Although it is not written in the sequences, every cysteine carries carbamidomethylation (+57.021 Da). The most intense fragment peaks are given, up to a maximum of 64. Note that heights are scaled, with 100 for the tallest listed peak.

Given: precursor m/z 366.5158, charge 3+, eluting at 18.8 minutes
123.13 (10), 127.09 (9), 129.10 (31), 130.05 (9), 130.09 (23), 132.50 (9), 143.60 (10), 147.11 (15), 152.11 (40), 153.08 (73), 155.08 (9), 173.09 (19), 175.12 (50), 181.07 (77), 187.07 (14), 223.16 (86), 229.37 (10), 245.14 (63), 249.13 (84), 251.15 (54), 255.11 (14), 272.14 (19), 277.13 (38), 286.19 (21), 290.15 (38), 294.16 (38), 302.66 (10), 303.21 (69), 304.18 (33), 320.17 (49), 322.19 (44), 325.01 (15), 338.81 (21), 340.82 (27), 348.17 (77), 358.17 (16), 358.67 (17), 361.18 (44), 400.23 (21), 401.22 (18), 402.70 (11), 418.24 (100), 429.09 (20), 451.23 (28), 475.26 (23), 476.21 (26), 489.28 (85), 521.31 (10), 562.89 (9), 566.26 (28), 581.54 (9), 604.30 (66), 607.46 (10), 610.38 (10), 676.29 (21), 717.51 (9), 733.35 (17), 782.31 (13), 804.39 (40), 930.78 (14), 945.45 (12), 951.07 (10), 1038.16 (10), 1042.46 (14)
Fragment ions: 129.10 y1-H2O; 130.09 y1-NH3; 143.60 y2-NH3(2+); 147.11 y1; 152.11 y2(2+); 153.08 a1; 181.07 b1; 187.07 internal DA; 245.14 y4(2+); 272.14 internal DR; 286.19 y2-NH3; 294.16 b2; 302.66 y5(2+); 303.21 y2; 358.17 y6-H2O(2+); 400.23 y3-H2O; 401.22 y3-NH3; 402.70 y7(2+); 418.24 y3; 489.28 y4; 604.30 y5; 733.35 y6; 804.39 y7
Peptide candidates:
- [+43.0058]-HIAEDADRK: 99%
Modified residues: carbamylation on the N-terminus | Formula: C44H72N16O17 | Calculated monoisotopic mass: 1096.5261 Da | Intensity explained: 46% | Protein match: Tropomyosin alpha-1 chain (TPM1, P09493) | Location: 153-161 | Protein's organism: Homo sapiens | Observed mass: 1096.526 Da

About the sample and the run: Organism(s): Homo sapiens. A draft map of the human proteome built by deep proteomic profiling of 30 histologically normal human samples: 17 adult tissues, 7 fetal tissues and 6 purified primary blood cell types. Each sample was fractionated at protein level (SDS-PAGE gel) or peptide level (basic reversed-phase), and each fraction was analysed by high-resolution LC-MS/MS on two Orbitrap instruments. Enzyme: trypsin. Peptide fragmentation: HCD.